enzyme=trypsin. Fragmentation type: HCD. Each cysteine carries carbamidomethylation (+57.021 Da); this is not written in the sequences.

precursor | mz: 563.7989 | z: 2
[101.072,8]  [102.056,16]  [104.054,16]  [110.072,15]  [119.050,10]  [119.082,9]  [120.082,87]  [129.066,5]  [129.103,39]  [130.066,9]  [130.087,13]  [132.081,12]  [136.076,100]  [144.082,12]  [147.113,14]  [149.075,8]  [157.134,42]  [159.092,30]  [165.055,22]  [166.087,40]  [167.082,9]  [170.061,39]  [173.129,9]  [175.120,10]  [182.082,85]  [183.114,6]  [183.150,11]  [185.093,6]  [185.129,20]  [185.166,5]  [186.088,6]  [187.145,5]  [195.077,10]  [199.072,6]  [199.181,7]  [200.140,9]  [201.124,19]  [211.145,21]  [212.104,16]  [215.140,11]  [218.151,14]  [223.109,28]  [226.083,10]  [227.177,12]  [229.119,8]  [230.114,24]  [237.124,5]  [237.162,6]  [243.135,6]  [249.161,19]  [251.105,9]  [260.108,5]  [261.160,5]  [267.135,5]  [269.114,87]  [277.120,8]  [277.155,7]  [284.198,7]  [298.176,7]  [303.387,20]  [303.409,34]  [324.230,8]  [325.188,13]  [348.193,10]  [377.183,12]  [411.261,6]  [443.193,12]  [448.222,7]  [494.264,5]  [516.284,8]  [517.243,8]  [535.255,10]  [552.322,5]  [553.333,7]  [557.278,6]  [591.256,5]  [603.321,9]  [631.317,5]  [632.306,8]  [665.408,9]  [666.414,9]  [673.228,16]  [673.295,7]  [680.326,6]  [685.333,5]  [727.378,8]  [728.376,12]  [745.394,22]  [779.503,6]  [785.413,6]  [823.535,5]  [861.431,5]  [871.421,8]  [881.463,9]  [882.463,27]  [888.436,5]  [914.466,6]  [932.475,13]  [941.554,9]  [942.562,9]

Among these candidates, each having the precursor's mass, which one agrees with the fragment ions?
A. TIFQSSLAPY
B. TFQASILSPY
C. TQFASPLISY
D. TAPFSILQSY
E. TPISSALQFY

C. The matched b and y ions number 2 for A, 4 for B, 8 for C, 2 for D and 2 for E.

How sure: 90%
Ions assigned: 101.072 = Imm-Q | 120.082 = Imm-F | 136.076 = Imm-Y | 182.082 = y(1) | 212.104 = b(2)-H2O | 230.114 = b(2) | 251.105 = y(2)-H2O | 269.114 = y(2) | 298.176 = internal SPL | 324.230 = internal PLI | 377.183 = b(3) | 411.261 = internal SPLI | 448.222 = b(4) | 517.243 = b(5)-H2O | 535.255 = b(5) | 632.306 = b(6) | 727.378 = b(7)-H2O | 745.394 = b(7)